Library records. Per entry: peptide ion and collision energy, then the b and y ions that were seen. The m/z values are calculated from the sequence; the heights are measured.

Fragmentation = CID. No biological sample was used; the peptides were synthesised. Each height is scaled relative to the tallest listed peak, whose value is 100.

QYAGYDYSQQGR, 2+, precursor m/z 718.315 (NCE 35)
853.380 ... 100 <y7>
575.290 ... 63 <y5>
738.353 ... 54 <y6>
1144.502 ... 44 <y10>
1073.465 ... 36 <y9>
572.755 ... 30 <y10 2+>
488.258 ... 22 <y4>
1016.443 ... 18 <y8>
360.199 ... 17 <y3>
583.251 ... 13 <b5>
292.129 ... 11 <b2>
537.236 ... 10 <y9 2+>
363.166 ... 10 <b3>
232.140 ... 9 <y2>
698.278 ... 8 <b6>
654.286 ... 8 <y11 2+>
508.725 ... 6 <y8 2+>
861.341 ... 5 <b7>
1204.491 ... 4 <b10>
948.373 ... 3 <b8>
1076.432 ... 3 <b9>
1261.512 ... 2 <b11>
420.188 ... 2 <b4>
427.194 ... 2 <y7 2+>
1307.565 ... 1 <y11>

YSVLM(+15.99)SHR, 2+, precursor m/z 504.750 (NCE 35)
659.329 ... 100 <y5>
546.245 ... 78 <y4>
379.703 ... 76 <y6 2+>
758.398 ... 47 <y6>
423.219 ... 46 <y7 2+>
399.210 ... 43 <y3>
251.103 ... 18 <b2>
350.171 ... 15 <b3>
330.168 ... 13 <y5 2+>
845.430 ... 13 <y7>
834.381 ... 12 <b7>
312.178 ... 12 <y2>
175.119 ... 10 <y1>
610.291 ... 4 <b5>
273.626 ... 2 <y4 2+>
697.323 ... 1 <b6>

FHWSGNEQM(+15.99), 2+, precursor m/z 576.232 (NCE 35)
986.411 ... 100 <b8>
558.246 ... 64 <b4>
858.353 ... 54 <b7>
729.310 ... 36 <b6>
471.214 ... 21 <b3>
294.112 ... 20 <y2>
285.135 ... 19 <b2>
867.330 ... 15 <y7>
493.709 ... 15 <b8 2+>
681.251 ... 14 <y6>
166.053 ... 12 <y1>
594.219 ... 11 <y5>
537.197 ... 8 <y4>
615.267 ... 7 <b5>
423.154 ... 5 <y3>
429.680 ... 5 <b7 2+>
502.698 ... 3 <y8 2+>
1004.389 ... 1 <y8>
365.159 ... 1 <b6 2+>
308.137 ... 1 <b5 2+>

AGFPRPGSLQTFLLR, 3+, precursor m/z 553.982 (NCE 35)
692.907 ... 100 <y12 2+>
649.403 ... 20 <y5>
506.272 ... 19 <b10 2+>
442.243 ... 13 <b9 2+>
548.355 ... 10 <y4>
276.134 ... 9 <b3>
777.462 ... 8 <y6>
401.287 ... 6 <y3>
630.330 ... 6 <b12 2+>
766.441 ... 6 <y13 2+>
883.478 ... 6 <b9>
686.872 ... 5 <b13 2+>
794.952 ... 5 <y14 2+>
389.235 ... 4 <y6 2+>
743.414 ... 4 <b14 2+>
288.203 ... 3 <y2>
529.288 ... 3 <b5>
770.394 ... 2 <b8>
566.330 ... 2 <y10 2+>
325.205 ... 2 <y5 2+>
1011.537 ... 2 <b10>
445.777 ... 1 <y7 2+>
644.380 ... 1 <y11 2+>
274.681 ... 1 <y4 2+>
489.293 ... 1 <y8 2+>
175.119 ... 1 <y1>
385.701 ... 1 <b8 2+>
373.187 ... 1 <b4>
313.674 ... 1 <b6 2+>
626.341 ... 1 <b6>
342.185 ... 1 <b7 2+>
890.546 ... 1 <y7>
201.147 ... 1 <y3 2+>
1112.585 ... 1 <b11>
1131.652 ... 1 <y10>
265.148 ... 1 <b5 2+>
1034.599 ... 1 <y9>

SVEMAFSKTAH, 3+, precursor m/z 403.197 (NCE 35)
187.108 ... 100 <b2>
446.721 ... 62 <y8 2+>
447.191 ... 62 <b4>
381.201 ... 15 <y7 2+>
560.776 ... 13 <y10 2+>
345.682 ... 8 <y6 2+>
316.150 ... 8 <b3>
543.289 ... 4 <y5>
272.148 ... 3 <y5 2+>
761.394 ... 3 <y7>
690.357 ... 3 <y6>
156.077 ... 3 <y1>
328.162 ... 3 <y3>
227.114 ... 2 <y2>
526.758 ... 2 <b10 2+>
456.257 ... 2 <y4>
518.228 ... 2 <b5>
491.239 ... 1 <b9 2+>
114.061 ... 1 <y2 2+>
665.296 ... 1 <b6>
752.328 ... 1 <b7>
892.435 ... 1 <y8>
880.423 ... 1 <b8>
981.471 ... 1 <b9>